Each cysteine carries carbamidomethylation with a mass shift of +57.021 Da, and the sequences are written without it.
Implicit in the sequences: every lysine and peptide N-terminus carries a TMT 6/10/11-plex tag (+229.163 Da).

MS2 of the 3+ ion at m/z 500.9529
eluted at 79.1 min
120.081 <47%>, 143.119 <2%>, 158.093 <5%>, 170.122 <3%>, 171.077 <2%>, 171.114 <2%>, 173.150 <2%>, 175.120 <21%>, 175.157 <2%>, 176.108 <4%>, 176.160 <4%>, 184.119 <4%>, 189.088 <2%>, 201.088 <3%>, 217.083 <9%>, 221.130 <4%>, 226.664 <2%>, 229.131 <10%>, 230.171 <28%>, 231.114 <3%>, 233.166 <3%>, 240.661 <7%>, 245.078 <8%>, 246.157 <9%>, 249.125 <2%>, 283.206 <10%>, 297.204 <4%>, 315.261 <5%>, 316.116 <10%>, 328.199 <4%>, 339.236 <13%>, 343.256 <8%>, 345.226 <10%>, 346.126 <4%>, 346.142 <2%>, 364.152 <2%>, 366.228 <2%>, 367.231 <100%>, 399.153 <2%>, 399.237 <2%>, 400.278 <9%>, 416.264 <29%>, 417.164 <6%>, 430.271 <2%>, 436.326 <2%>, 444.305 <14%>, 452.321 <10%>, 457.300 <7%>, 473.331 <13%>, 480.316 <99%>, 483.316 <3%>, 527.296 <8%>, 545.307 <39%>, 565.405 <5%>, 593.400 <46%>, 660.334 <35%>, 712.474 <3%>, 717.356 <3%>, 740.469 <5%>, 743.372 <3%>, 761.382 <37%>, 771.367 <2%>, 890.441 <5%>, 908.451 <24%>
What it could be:
1. HLLFTDEAVAR (confident)
Mods: only the fixed ones
Cleavages seen: 10 of 10
Source protein: Dihydroorotase (pyrC, B8FT12)
Taxon: Desulfitobacterium hafniense
What each peak is: 120.08 -> imm(F), 143.12 -> internal AV-CO, 158.09 -> y1-NH3+, 171.11 -> internal AV, 175.12 -> y1+, 184.12 -> b1++, 189.09 -> internal TD-CO, 201.09 -> internal EA, 217.08 -> internal TD, 221.13 -> internal FT-CO, 229.13 -> y2-NH3+, 230.17 -> intact tag, 231.11 -> internal FT-H2O, 240.66 -> b2++, 245.08 -> internal DE, 246.16 -> y2+, 249.13 -> internal FT, 297.20 -> b3++, 316.12 -> internal DEA, 328.20 -> y3-NH3+, 339.24 -> a1+, 345.23 -> y3+, 346.13 -> internal TDE, 346.14 -> internal FTD-H2O, 364.15 -> internal FTD, 367.23 -> b1+, 399.24 -> y4-NH3+, 416.26 -> y4+, 417.16 -> internal TDEA, 452.32 -> a2+, 480.32 -> b2+, 527.30 -> y5-H2O+, 545.31 -> y5+, 565.41 -> a3+, 593.40 -> b3+, 660.33 -> y6+, 712.47 -> a4+, 740.47 -> b4+, 743.37 -> y7-H2O+, 761.38 -> y7+, 890.44 -> y8-H2O+, 908.45 -> y8+

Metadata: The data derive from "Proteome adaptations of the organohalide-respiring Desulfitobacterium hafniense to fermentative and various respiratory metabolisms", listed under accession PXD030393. The origin of the sample is Desulfitobacterium hafniense DCB-2. Recorded for this sample: strain: DCB-2; material: cells; extract: OFF-Gel peptide fraction; fraction: 04. Proteolysis: trypsin. The spectra come from Orbitrap Fusion Lumos, and fragmentation was by HCD.